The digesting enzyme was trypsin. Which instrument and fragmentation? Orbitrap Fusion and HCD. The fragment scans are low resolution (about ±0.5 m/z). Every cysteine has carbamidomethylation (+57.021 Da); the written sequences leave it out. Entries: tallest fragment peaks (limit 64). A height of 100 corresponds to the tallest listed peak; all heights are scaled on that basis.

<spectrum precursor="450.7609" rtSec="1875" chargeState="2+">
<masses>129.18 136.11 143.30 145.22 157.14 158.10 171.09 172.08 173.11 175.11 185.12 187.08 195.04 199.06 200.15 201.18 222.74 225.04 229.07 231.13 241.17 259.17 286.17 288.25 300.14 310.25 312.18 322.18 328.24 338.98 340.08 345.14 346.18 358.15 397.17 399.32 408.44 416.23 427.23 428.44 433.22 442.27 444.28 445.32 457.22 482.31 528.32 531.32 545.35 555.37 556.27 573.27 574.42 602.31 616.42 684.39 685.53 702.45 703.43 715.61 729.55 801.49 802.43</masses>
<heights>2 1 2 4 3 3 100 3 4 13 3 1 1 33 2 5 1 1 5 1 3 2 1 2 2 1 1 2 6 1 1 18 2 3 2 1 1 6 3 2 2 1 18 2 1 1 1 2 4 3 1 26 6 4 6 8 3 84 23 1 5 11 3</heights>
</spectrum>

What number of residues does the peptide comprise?
A total of 8 residues.

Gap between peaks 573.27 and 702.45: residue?
Spacing 129.18 -> glutamate (E), residue mass 129.04.

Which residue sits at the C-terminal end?
Arginine, R.

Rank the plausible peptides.
VVEEVGIR
How sure: 99%
Other possibilities: nothing close

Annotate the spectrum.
{"171.09": "a(2)", "702.45": "y(6)", "199.06": "b(2)", "573.27": "y(5)", "703.43": "y(6) iso1", "345.14": "y(3)", "444.28": "y(4)", "175.11": "y(1)", "801.49": "y(7)", "684.39": "y(6)-H2O", "574.42": "y(5) iso1", "802.43": "y(7) iso1", "685.53": "y(6)-H2O iso1", "157.14": "y(1)-H2O", "555.37": "y(5)-H2O", "427.23": "y(4)-NH3", "445.32": "y(4) iso1"}

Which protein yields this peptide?
YsnF/AvaK domain-containing protein (KEC54_21560, A0AAX3WEJ3), residues 248 to 255; it is shared, with other genes numbering 2.

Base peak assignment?
Ion: a(2). m/z: 171.09. Corresponds to the first 2 residues (VV), charge 1+, minus CO.

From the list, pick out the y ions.
y1, y3, y4, y5, y6 and y7.

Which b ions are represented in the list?
b2.